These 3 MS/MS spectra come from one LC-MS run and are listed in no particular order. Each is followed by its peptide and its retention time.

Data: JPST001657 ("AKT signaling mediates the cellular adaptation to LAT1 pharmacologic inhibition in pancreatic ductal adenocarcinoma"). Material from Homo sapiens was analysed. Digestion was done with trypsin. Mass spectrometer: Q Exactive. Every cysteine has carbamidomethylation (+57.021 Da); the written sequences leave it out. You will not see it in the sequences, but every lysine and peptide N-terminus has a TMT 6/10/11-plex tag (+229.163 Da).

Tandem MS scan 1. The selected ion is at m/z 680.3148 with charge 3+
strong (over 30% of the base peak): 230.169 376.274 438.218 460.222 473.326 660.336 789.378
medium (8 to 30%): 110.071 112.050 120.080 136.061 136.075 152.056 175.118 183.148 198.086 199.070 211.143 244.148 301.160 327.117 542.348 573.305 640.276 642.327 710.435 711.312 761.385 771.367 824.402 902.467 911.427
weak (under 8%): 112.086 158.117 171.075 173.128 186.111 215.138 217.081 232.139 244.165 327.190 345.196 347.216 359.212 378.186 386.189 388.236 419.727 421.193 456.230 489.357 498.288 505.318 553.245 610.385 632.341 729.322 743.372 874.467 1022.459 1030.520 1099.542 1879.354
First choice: DDISEIQSLASDHS[Phospho]GR 95%
Peak identities: 175.118 is y(1), 232.139 is y(2), 345.196 is b(1), 460.222 is b(2), 573.305 is b(3), 660.336 is b(4), 789.378 is b(5), 902.467 is b(6), 1030.520 is b(7), 301.160 is y(3)-H3PO4, 438.218 is y(4)-H3PO4, 553.245 is y(5)-H3PO4, 640.276 is y(6)-H3PO4, 711.312 is y(7)-H3PO4, 824.402 is y(8)-H3PO4, 911.427 is y(9)-H3PO4, 642.327 is b(4)-H2O, 771.367 is b(5)-H2O, 1099.542 is b(8)-H2O, 632.341 is a(4), 761.385 is a(5), 874.467 is a(6), 199.070 is internal-SE-H2O, 217.081 is internal-SE, 110.071 is immonium H, 112.086 is immonium R-NH3, 230.169 is cleaved tag
RT: 70.7 min

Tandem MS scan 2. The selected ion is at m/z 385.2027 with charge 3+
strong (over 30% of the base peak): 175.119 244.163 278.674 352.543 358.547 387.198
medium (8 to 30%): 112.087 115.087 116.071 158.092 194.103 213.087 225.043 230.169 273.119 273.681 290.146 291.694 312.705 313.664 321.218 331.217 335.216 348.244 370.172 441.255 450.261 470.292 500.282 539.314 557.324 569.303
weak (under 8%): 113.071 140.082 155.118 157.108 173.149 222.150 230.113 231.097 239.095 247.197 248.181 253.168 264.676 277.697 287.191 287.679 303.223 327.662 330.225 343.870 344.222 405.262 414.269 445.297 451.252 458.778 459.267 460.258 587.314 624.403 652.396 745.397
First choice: TRS[Phospho]LPDR 99%
Peak identities: 175.119 is y(1), 290.146 is y(2), 387.198 is y(3), 194.103 is y(3)++, 500.282 is y(4), 331.217 is b(1), 244.163 is b(2)++, 327.662 is b(3)++, 157.108 is y(1)-H2O, 158.092 is y(1)-NH3, 273.119 is y(2)-NH3, 370.172 is y(3)-NH3, 569.303 is y(5)-H3PO4, 470.292 is b(2)-NH3, 278.674 is b(3)-H3PO4++, 335.216 is b(4)-H3PO4++, 441.255 is b(6)-H3PO4++, 303.223 is a(1), 352.543 is p-H3PO4+++, 213.087 is internal-PD, 112.087 is immonium R-NH3, 230.169 is cleaved tag
RT: 35.8 min

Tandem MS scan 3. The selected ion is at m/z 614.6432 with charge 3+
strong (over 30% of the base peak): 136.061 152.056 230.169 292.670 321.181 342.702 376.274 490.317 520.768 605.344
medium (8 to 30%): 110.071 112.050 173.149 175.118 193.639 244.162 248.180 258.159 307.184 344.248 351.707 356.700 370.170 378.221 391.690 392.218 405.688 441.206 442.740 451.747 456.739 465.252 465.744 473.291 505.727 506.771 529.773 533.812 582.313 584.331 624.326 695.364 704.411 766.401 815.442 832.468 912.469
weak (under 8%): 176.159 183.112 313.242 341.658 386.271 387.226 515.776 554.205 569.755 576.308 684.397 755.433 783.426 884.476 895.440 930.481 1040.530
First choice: RES[Phospho]GAAEQVDNK 99%
Peak identities: 376.274 is y(1), 490.317 is y(2), 605.344 is y(3), 704.411 is y(4), 832.468 is y(5), 386.271 is b(1), 193.639 is b(1)++, 258.159 is b(2)++, 341.658 is b(3)++, 370.170 is b(4)++, 405.688 is b(5)++, 441.206 is b(6)++, 505.727 is b(7)++, 569.755 is b(8)++, 473.291 is y(2)-NH3, 815.442 is y(5)-NH3, 584.331 is b(3)-H3PO4, 292.670 is b(3)-H3PO4++, 321.181 is b(4)-H3PO4++, 356.700 is b(5)-H3PO4++, 783.426 is b(6)-H3PO4, 392.218 is b(6)-H3PO4++, 912.469 is b(7)-H3PO4, 456.739 is b(7)-H3PO4++, 1040.530 is b(8)-H3PO4, 520.768 is b(8)-H3PO4++, 230.169 is cleaved tag
RT: 41.9 min